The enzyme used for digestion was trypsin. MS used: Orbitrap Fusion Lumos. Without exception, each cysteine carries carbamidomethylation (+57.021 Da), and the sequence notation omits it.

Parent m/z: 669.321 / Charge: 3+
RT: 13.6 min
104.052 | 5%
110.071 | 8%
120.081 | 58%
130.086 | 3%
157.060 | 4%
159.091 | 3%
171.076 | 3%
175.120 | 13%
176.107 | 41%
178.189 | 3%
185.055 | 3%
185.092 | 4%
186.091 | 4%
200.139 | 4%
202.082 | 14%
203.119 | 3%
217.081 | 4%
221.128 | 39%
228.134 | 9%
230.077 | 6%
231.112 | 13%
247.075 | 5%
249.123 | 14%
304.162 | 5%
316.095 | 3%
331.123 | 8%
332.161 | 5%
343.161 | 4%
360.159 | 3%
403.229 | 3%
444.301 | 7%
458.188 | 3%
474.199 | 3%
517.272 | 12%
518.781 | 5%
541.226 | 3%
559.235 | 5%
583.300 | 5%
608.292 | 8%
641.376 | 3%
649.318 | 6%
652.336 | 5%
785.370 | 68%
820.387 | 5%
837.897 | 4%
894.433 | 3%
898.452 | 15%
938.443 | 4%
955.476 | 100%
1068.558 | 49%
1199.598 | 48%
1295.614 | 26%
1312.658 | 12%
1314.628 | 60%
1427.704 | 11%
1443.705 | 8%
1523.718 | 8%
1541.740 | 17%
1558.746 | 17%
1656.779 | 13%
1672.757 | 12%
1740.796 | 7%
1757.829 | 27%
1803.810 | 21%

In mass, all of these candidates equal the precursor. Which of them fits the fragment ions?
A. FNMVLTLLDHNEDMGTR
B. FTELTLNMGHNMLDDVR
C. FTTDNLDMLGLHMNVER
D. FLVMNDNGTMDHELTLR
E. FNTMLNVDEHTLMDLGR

(C)
The matched b and y ions number 2 for A, 3 for B, 15 for C, 1 for D and 2 for E.

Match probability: 0.99
Fragment matches: [(175.12, "y1+"), (304.16, "y2+"), (403.23, "y3+"), (517.27, "y4+"), (785.37, "y6+"), (898.45, "y7+"), (955.48, "y8+"), (1068.56, "y9+"), (1199.60, "y10+"), (1314.63, "y11+"), (1427.70, "y12+"), (1541.74, "y13+"), (1656.78, "y14+"), (1757.83, "y15+"), (249.12, "b2+"), (938.44, "y8-NH3+"), (820.39, "y14-NH3++"), (1740.80, "y15-NH3+"), (231.11, "b2-H2O+"), (332.16, "b3-H2O+"), (221.13, "a2+"), (200.14, "int NL-CO"), (202.08, "int DN-CO"), (217.08, "int TD"), (228.13, "int NL"), (230.08, "int DN"), (247.08, "int DM"), (331.12, "int TDN"), (343.16, "int DNL"), (360.16, "int LDM"), (458.19, "int DNLD"), (474.20, "int NLDM"), (104.05, "immonium M"), (110.07, "immonium H"), (120.08, "immonium F")]